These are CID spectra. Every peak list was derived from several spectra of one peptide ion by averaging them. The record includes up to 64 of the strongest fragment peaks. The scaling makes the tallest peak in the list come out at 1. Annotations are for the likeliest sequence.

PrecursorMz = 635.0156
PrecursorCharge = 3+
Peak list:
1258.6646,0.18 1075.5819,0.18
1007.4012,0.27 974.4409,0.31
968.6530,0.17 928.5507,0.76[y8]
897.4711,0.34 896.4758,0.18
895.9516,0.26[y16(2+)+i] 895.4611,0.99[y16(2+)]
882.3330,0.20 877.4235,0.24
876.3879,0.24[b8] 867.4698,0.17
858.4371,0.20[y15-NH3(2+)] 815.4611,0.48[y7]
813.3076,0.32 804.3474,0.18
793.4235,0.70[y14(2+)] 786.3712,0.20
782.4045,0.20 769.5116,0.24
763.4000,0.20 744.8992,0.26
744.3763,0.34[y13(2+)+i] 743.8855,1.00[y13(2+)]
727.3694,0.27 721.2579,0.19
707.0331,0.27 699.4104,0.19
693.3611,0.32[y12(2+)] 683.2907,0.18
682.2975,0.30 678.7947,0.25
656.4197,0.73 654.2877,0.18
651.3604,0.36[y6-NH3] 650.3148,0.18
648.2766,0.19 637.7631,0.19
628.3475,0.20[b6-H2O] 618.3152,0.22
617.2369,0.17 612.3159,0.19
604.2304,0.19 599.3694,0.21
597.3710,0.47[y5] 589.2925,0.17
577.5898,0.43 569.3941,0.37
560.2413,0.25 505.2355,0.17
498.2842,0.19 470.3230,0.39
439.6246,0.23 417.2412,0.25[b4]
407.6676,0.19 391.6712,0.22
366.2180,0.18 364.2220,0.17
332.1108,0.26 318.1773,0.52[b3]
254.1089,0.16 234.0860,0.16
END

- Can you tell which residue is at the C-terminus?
  K, lysine.

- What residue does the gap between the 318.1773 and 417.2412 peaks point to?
  With a residue mass of 99.0684, valine (V) matches the gap of 99.0639.

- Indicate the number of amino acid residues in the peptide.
  The peptide is 17 residues long.

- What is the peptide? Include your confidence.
  IGFVTQDDVLFAHLTVK (0.99)

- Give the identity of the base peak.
  m/z 743.8855 is y13(2+): the last 13 residues (TQDDVLFAHLTVK), charge 2+.